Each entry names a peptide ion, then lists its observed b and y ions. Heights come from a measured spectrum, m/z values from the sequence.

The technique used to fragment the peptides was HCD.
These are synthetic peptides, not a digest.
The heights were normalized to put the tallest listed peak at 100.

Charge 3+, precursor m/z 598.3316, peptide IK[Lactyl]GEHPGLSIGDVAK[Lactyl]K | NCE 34
147.113	69 [y1]
314.207	40 [b2]
347.229	81 [y2]
371.229	24 [b3]
396.206	35 [b7++]
418.266	47 [y3]
452.748	12 [b8++]
496.264	27 [b9++]
500.271	23 [b4]
517.334	50 [y4]
578.832	38 [y11++]
632.361	18 [y5]
637.330	81 [b5]
638.830	12 [b12++]
689.383	100 [y6]
740.394	67 [y14++]
791.405	24 [b7]
802.467	28 [y7]
840.452	98 [y15++]
889.499	61 [y8]
991.521	18 [b9]
1002.583	18 [y9]
1059.604	30 [y10]
1156.657	93 [y11]
1276.653	15 [b12]

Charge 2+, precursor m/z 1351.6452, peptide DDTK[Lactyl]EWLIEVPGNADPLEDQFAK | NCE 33
147.113	5 [y1]
493.277	13 [y4]
608.304	11 [y5]
661.268	20 [b5]
847.347	22 [b6]
947.483	100 [y8]
960.431	34 [b7]
1073.515	9 [b8]
1401.664	85 [y13]
1500.733	18 [y14]
1629.776	11 [y15]

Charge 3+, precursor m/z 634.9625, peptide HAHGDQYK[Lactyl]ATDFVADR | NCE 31
175.119	89 [y1]
209.103	19 [b2]
230.629	2 [y4++]
290.146	3 [y2]
304.164	9 [y5++]
323.638	11 [b6++]
346.162	9 [b3]
361.183	41 [y3]
403.184	1 [b4]
405.170	3 [b7++]
460.251	30 [y4]
505.228	62 [b8++]
518.211	21 [b5]
540.747	35 [b9++]
607.320	78 [y5]
646.269	18 [b6]
648.784	12 [b11++]
722.347	50 [y6]
779.363	4 [y13++]
809.333	59 [b7]
823.394	94 [y7]
894.432	100 [y8]
1009.449	11 [b8]
1080.486	3 [b9]
1094.548	27 [y9]
1257.611	2 [y10]

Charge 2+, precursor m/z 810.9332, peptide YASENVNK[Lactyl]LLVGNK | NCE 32
147.113	26 [y1]
235.108	55 [b2]
261.156	16 [y2]
318.177	100 [y3]
322.140	17 [b3]
417.246	57 [y4]
451.182	3 [b4]
479.290	1 [y8++]
489.730	1 [b8++]
530.330	40 [y5]
546.272	1 [b9++]
565.225	7 [b5]
585.846	1 [y10++]
643.414	26 [y6]
664.294	7 [b6]
693.883	1 [y12++]
729.402	1 [y13++]
778.337	1 [b7]
843.530	14 [y7]
957.573	49 [y8]
978.453	6 [b8]
1056.641	15 [y9]
1091.537	4 [b9]
1170.684	19 [y10]
1204.621	2 [b10]
1299.727	6 [y11]
1303.689	1 [b11]
1386.759	14 [y12]
1457.796	2 [y13]